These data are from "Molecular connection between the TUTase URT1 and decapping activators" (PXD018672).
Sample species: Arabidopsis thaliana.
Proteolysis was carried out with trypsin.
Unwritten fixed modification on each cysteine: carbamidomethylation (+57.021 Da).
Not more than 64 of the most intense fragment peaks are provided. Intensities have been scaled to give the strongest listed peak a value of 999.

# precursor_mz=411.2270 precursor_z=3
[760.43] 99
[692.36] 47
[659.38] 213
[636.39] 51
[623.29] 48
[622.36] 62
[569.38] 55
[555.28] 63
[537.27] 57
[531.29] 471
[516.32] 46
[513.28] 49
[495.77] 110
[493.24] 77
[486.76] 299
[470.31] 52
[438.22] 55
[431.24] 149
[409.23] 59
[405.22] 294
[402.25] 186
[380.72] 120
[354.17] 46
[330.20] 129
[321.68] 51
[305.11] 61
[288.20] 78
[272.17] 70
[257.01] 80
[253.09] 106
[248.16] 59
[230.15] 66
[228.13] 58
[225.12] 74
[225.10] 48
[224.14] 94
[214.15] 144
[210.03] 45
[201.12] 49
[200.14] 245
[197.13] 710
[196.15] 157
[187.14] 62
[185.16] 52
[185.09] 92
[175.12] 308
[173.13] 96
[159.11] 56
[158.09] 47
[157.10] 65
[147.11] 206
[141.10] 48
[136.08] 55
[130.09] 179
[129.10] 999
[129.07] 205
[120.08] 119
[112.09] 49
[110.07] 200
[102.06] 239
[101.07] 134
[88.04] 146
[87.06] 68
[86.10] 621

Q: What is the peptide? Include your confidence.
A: QIETTKENIR
Confidence: high, 99%

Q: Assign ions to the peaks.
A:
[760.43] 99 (y6)
[692.36] 47 (?)
[659.38] 213 (y5)
[636.39] 51 (?)
[623.29] 48 (?)
[622.36] 62 (?)
[569.38] 55 (?)
[555.28] 63 (b5-H2O)
[537.27] 57 (?)
[531.29] 471 (y4)
[516.32] 46 (?)
[513.28] 49 (y4-H2O)
[495.77] 110 (y8++)
[493.24] 77 (?)
[486.76] 299 (y8-H2O++)
[470.31] 52 (?)
[438.22] 55 (?)
[431.24] 149 (y7++)
[409.23] 59 (?)
[405.22] 294 (prec-H2O+++)
[402.25] 186 (y3)
[380.72] 120 (y6++)
[354.17] 46 (b3-NH3)
[330.20] 129 (y5++)
[321.68] 51 (y5-NH3++)
[305.11] 61 (?)
[288.20] 78 (y2)
[272.17] 70 (?)
[257.01] 80 (?)
[253.09] 106 (?)
[248.16] 59 (?)
[230.15] 66 (int(TK))
[228.13] 58 (int(NI))
[225.12] 74 (b2-NH3)
[225.10] 48 (?)
[224.14] 94 (b2-H2O)
[214.15] 144 (a2)
[210.03] 45 (?)
[201.12] 49 (?)
[200.14] 245 (int(NI-CO))
[197.13] 710 (?)
[196.15] 157 (?)
[187.14] 62 (?)
[185.16] 52 (?)
[185.09] 92 (?)
[175.12] 308 (y1)
[173.13] 96 (?)
[159.11] 56 (?)
[158.09] 47 (y1-NH3)
[157.10] 65 (?)
[147.11] 206 (?)
[141.10] 48 (?)
[136.08] 55 (?)
[130.09] 179 (?)
[129.10] 999 (?)
[129.07] 205 (?)
[120.08] 119 (?)
[112.09] 49 (R-NH3 immonium)
[110.07] 200 (?)
[102.06] 239 (E immonium)
[101.07] 134 (a1)
[88.04] 146 (?)
[87.06] 68 (N immonium)
[86.10] 621 (L/I immonium)

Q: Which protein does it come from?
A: DExH-box ATP-dependent RNA helicase DExH12 (BRR2A, Q9SYP1), residues 662 to 671; the same sequence is also encoded elsewhere (other genes: 3).

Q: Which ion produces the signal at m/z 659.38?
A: The peak at m/z 659.38 comes from y5, that is, the last 5 residues (KENIR), charge 1+.